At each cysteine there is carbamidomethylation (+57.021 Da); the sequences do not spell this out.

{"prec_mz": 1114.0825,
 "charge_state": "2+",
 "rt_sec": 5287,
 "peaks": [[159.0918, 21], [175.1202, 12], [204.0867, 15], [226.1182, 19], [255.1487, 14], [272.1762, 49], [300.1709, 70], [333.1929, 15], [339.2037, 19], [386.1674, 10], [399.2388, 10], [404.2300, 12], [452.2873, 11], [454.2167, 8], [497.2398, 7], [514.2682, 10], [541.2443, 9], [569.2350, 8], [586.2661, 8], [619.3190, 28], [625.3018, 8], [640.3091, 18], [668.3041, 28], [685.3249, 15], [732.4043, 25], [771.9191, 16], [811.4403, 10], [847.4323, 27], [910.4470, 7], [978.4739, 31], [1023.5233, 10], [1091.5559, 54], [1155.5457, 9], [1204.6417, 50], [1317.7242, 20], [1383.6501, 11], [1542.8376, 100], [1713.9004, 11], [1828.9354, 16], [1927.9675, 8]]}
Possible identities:
1. WLVDGNPQIILMDIGSAAWK, probability 99%
Chemical formula: C103H159N25O28S; Calculated mass: 2226.1507 Da; Precursor error: -0.1 ppm; Bond coverage: 13 of 19; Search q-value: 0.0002; Neutral mass: 2226.150 Da
Fragment annotation: [(1542.8376, "y14"), (300.1709, "b2"), (1091.5559, "y10"), (1204.6417, "y11"), (272.1762, "a2"), (978.4739, "y9"), (619.3190, "y6"), (668.3041, "b6-NH3"), (847.4323, "y8"), (732.4043, "y7"), (159.0918, "imm(W)"), (1317.7242, "y12"), (339.2037, "int(PQI)"), (226.1182, "int(PQ)"), (771.9191, "y14^2+"), (1828.9354, "y17"), (685.3249, "b6"), (333.1929, "y2"), (404.2300, "y3"), (1713.9004, "y16"), (452.2873, "int(PQII)"), (1023.5233, "b9"), (399.2388, "b3"), (514.2682, "b4"), (386.1674, "int(VDGN)"), (910.4470, "b8")]

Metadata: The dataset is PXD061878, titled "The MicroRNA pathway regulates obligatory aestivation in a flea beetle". The origin of the sample is Psylliodes chrysocephalus. Conditions of this sample: material: whole body, adult females (pool of 4). Cleaved with trypsin. Acquired on Q Exactive with HCD.